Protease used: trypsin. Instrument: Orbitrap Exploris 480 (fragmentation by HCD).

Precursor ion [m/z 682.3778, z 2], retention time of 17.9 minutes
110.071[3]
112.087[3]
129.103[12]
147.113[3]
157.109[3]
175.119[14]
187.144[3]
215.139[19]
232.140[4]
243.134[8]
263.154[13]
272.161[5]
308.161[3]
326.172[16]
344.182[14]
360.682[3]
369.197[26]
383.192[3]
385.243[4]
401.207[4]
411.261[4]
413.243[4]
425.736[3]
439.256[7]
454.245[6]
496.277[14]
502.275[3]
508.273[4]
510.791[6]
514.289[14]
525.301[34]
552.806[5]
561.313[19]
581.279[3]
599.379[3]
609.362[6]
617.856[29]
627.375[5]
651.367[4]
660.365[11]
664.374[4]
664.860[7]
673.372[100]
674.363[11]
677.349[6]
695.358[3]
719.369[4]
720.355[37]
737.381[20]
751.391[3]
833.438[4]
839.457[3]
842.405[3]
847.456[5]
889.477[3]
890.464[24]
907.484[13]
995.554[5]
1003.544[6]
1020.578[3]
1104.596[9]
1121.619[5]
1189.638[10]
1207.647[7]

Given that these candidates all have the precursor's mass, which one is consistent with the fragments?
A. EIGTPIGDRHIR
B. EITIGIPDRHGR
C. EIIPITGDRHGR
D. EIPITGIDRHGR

It is B, EITIGIPDRHGR.

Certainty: almost certain, 99%
Annotation:
mz,ion
110.071,immonium H
112.087,immonium R-NH3
157.109,y1-H2O+
175.119,y1+
215.139,a2+
232.140,y2+
243.134,b2+
272.161,internal-TIG
326.172,b3-H2O+
344.182,b3+
360.682,y6-NH3++
369.197,y3+
383.192,internal-GIPD
385.243,internal-ITIG
425.736,y7++
439.256,b4-H2O+
454.245,y8++
496.277,b5-H2O+
502.275,y9-NH3++
508.273,y4-NH3+
510.791,y9++
514.289,b5+
525.301,y4+
561.313,y10++
599.379,a6+
609.362,b6-H2O+
617.856,y11++
627.375,b6+
673.372,parent-H2O++
719.369,y6-H2O+
720.355,y6-NH3+
737.381,y6+
833.438,y7-NH3+
839.457,b8+
889.477,y8-H2O+
890.464,y8-NH3+
907.484,y8+
995.554,b9+
1003.544,y9-NH3+
1020.578,y9+
1104.596,y10-NH3+
1121.619,y10+
1189.638,b11+